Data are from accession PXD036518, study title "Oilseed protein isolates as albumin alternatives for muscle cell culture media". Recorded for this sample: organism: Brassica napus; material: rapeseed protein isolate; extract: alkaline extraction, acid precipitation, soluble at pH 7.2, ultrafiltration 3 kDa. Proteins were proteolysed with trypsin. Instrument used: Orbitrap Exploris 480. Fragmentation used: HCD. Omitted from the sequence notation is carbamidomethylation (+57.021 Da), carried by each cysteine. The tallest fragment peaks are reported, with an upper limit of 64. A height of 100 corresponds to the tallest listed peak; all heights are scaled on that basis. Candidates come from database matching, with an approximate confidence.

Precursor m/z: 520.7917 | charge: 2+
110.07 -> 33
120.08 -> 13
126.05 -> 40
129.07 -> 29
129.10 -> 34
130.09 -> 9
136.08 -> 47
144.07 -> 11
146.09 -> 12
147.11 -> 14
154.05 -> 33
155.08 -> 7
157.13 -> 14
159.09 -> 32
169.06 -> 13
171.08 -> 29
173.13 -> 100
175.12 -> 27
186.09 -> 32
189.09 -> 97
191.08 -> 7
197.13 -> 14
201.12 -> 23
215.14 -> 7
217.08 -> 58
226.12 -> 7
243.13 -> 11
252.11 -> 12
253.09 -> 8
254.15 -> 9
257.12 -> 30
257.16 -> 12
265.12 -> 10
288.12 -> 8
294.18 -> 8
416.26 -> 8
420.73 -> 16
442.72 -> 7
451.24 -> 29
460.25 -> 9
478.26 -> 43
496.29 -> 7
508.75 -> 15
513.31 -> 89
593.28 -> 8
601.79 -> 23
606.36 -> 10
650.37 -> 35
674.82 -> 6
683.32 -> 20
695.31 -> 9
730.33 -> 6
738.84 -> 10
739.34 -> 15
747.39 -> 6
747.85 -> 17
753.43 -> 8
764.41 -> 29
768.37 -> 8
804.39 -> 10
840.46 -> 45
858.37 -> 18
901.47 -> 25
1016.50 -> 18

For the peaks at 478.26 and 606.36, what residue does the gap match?
Gap: 128.10 | Match: lysine (K) | Residue mass: 128.09

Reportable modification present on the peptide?
The answer is no.

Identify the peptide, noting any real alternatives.
SLSFKPSFK [0.99]

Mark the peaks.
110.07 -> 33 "unassigned"
120.08 -> 13 "immonium F"
126.05 -> 40 "unassigned"
129.07 -> 29 "unassigned"
129.10 -> 34 "y1-18"
130.09 -> 9 "y1-17"
136.08 -> 47 "unassigned"
144.07 -> 11 "unassigned"
146.09 -> 12 "unassigned"
147.11 -> 14 "y1"
154.05 -> 33 "unassigned"
155.08 -> 7 "unassigned"
157.13 -> 14 "unassigned"
159.09 -> 32 "unassigned"
169.06 -> 13 "unassigned"
171.08 -> 29 "unassigned"
173.13 -> 100 "a2"
175.12 -> 27 "unassigned"
186.09 -> 32 "unassigned"
189.09 -> 97 "unassigned"
191.08 -> 7 "unassigned"
197.13 -> 14 "unassigned"
201.12 -> 23 "b2"
215.14 -> 7 "unassigned"
217.08 -> 58 "unassigned"
226.12 -> 7 "unassigned"
243.13 -> 11 "unassigned"
252.11 -> 12 "unassigned"
253.09 -> 8 "unassigned"
254.15 -> 9 "unassigned"
257.12 -> 30 "unassigned"
257.16 -> 12 "unassigned"
265.12 -> 10 "unassigned"
288.12 -> 8 "unassigned"
294.18 -> 8 "y2"
416.26 -> 8 "unassigned"
420.73 -> 16 "y7^2"
442.72 -> 7 "unassigned"
451.24 -> 29 "unassigned"
460.25 -> 9 "y4-18"
478.26 -> 43 "y4"
496.29 -> 7 "unassigned"
508.75 -> 15 "unassigned"
513.31 -> 89 "unassigned"
593.28 -> 8 "unassigned"
601.79 -> 23 "unassigned"
606.36 -> 10 "y5"
650.37 -> 35 "unassigned"
674.82 -> 6 "unassigned"
683.32 -> 20 "unassigned"
695.31 -> 9 "unassigned"
730.33 -> 6 "unassigned"
738.84 -> 10 "unassigned"
739.34 -> 15 "unassigned"
747.39 -> 6 "unassigned"
747.85 -> 17 "unassigned"
753.43 -> 8 "y6"
764.41 -> 29 "unassigned"
768.37 -> 8 "unassigned"
804.39 -> 10 "unassigned"
840.46 -> 45 "y7"
858.37 -> 18 "unassigned"
901.47 -> 25 "unassigned"
1016.50 -> 18 "unassigned"
Probably mixed in: SEAGQIEYWDHNHPQIR/4 at m/z 520.74, with y1 175.12, b2 217.08, b3 288.12, y3 416.26, y4 513.31, y5 650.37, y6 764.41, y7 901.47, y8 1016.50